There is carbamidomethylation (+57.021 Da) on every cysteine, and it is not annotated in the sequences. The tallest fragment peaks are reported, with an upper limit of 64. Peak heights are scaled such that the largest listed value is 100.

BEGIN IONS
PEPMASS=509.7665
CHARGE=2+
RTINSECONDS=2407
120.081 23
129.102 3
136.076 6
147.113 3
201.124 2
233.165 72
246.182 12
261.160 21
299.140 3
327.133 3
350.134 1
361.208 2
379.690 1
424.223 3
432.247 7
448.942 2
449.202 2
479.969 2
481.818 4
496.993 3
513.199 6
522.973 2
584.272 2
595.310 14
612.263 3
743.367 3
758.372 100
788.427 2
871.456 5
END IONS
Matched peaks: 147.113 = y1+ +K, 246.182 = y2+ +V, 361.208 = y3+ +D, 432.247 = y4+ +A, 595.310 = y5+ +Y, 758.372 = y6+ +Y, 379.690 = y6++, 871.456 = y7+ +I, 261.160 = b2+ +FI, 424.223 = b3+ +Y, 129.102 = y1-H2O+, 233.165 = a2+, 299.140 = internal YY-CO, 327.133 = internal YY, 350.134 = internal YAD, 449.202 = internal YADV, 513.199 = internal YYAD, 120.081 = F immonium, 136.076 = Y immonium
Putative peptide: FIYYADVK
Conf.: 99%
Formula: C51H71N9O13
Monoisotopic mass: 1017.5171 Da
Share of listed intensity explained: 91%
Neutral mass: 1017.518 Da

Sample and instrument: Organism of origin: Homo sapiens. Ion dissociation was performed by HCD.